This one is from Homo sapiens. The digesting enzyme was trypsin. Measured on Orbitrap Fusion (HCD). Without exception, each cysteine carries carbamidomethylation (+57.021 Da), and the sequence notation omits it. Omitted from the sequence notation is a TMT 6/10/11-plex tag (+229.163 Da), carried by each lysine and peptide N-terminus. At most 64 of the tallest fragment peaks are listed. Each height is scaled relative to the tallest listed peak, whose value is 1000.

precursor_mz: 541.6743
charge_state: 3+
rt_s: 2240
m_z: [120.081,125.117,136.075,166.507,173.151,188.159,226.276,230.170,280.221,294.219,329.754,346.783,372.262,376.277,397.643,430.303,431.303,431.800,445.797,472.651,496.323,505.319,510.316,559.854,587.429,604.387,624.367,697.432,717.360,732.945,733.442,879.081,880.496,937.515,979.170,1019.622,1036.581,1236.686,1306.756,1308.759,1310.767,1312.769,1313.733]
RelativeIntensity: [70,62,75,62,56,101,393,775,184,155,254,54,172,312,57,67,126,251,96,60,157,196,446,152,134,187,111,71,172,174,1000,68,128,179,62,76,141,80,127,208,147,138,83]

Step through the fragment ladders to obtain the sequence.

The precursor at m/z 541.6743 with charge 3+ has a neutral mass of 1622.001 Da.

y series (read from the C-terminus; start 19.018, water plus a proton):
y1 376.277: +357.259 = K(+229.16)
y2 505.319: +129.042 = E
y3 604.387: +99.068 = V
y4 733.442: +129.055 = E
y5 880.496: +147.054 = F
y6 937.515: +57.019 = G
y7 1036.581: +99.066 = V
Last y ion to whole peptide (MH+): 586.43 = K(+229.16) with the terminal +229.16

The b ladder begins at 1.007 (a proton) and is read from the N-terminus:
b1 587.429: +586.422 = K(+229.16) with the terminal +229.16
b? 1019.622: +432.193 = an unresolved gap
What is left from the last b ion to MH+ less water: 585.38 = an unresolved gap

KVGFEVEK matches; calculated mass 1622.001 Da.

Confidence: 0.99
Matched peaks: 376.277 -> y1; 505.319 -> y2; 604.387 -> y3; 733.442 -> y4; 880.496 -> y5; 937.515 -> y6; 1036.581 -> y7; 587.429 -> b1; 294.219 -> b1^2; 372.262 -> b3^2; 445.797 -> b4^2; 1019.622 -> b5; 510.316 -> b5^2; 559.854 -> b6^2; 624.367 -> b7^2; 120.081 -> Imm-F; 230.170 -> whole tag